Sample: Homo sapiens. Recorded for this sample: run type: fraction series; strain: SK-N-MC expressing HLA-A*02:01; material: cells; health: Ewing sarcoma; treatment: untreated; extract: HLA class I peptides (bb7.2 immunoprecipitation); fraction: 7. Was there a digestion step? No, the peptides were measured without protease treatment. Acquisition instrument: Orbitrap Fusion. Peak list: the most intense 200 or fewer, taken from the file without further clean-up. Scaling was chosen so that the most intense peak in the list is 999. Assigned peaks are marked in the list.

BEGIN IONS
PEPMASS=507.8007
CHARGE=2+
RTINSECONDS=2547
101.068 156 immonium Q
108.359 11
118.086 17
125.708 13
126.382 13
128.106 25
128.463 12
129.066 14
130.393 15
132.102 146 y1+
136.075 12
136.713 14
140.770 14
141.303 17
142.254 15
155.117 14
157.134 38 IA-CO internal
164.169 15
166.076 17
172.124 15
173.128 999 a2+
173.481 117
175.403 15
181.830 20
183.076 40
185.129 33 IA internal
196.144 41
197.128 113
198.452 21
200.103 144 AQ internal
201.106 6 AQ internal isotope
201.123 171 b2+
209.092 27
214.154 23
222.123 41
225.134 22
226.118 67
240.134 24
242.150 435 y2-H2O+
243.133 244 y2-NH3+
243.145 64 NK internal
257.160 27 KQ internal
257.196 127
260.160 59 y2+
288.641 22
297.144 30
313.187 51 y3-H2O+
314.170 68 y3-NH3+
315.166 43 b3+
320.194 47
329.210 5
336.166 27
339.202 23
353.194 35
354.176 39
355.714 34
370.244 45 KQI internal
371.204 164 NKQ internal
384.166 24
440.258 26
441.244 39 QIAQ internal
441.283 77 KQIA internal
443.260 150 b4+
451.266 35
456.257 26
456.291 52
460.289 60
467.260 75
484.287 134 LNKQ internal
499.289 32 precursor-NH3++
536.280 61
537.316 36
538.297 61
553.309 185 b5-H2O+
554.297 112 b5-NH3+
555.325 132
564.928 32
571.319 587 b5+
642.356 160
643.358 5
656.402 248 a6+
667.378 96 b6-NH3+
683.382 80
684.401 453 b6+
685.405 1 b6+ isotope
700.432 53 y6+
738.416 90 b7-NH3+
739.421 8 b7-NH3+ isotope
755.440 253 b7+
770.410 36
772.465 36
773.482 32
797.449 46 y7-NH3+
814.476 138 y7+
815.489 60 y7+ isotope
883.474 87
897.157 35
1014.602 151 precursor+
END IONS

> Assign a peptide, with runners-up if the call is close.
SLNKQIAQL, 0.99